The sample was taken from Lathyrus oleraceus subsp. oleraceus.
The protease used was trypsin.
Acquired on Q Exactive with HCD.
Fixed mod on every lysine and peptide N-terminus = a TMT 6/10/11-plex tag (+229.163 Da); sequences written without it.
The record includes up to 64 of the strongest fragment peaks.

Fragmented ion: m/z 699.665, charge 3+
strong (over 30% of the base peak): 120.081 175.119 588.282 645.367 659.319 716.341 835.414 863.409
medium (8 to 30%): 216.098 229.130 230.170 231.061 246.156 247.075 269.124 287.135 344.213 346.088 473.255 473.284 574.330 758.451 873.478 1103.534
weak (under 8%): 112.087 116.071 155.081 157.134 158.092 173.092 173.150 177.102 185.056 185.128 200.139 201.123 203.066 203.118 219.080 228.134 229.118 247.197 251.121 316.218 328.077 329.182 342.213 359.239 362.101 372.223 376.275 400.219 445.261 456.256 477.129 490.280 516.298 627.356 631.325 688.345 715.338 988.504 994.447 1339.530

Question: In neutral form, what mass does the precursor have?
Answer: 2095.973 Da, calculated as (m/z − 1.00728) × 3.

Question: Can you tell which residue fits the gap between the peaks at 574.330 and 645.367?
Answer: The two peaks differ by 71.037; this matches alanine (A), residue mass 71.037.

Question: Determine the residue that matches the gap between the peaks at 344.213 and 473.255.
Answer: The gap is 129.042, which matches glutamate (E), residue mass 129.043.

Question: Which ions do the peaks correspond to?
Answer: 175.12 [y_1] | 246.16 [y_2] | 359.24 [y_3] | 473.28 [y_4] | 574.33 [y_5] | 645.37 [y_6] | 758.45 [y_7] | 873.48 [y_8] | 988.50 [y_9] | 1103.53 [y_10] | 344.21 [b_1] | 473.26 [b_2] | 588.28 [b_3] | 659.32 [b_4] | 716.34 [b_5] | 863.41 [b_6] | 994.45 [b_7] | 1339.53 [b_10] | 158.09 [y_1-NH3] | 229.13 [y_2-NH3] | 342.21 [y_3-NH3] | 456.26 [y_4-NH3] | 627.36 [y_6-H2O] | 316.22 [a_1] | 445.26 [a_2] | 631.33 [a_4] | 688.35 [a_5] | 835.41 [a_6] | 155.08 [int AT-H2O] | 157.13 [int IA-CO] | 173.09 [int AT] | 185.13 [int IA] | 200.14 [int NI-CO] | 201.12 [int DI-CO] | 203.07 [int DD-CO] | 216.10 [int TN] | 219.08 [int MD-CO] | 228.13 [int NI] | 229.12 [int DI] | 231.06 [int DD] | 247.08 [int MD] | 269.12 [int ATN-H2O] | 287.14 [int ATN] | 329.18 [int TNI] | 346.09 [int DDD] | 362.10 [int MDD] | 400.22 [int IATN] | 477.13 [int MDDD] | 112.09 [imm(R-NH3)] | 120.08 [imm(F)] | 230.17 [tag ion]

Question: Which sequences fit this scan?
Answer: NEDAGFMDDDIATNIAR, probability 0.99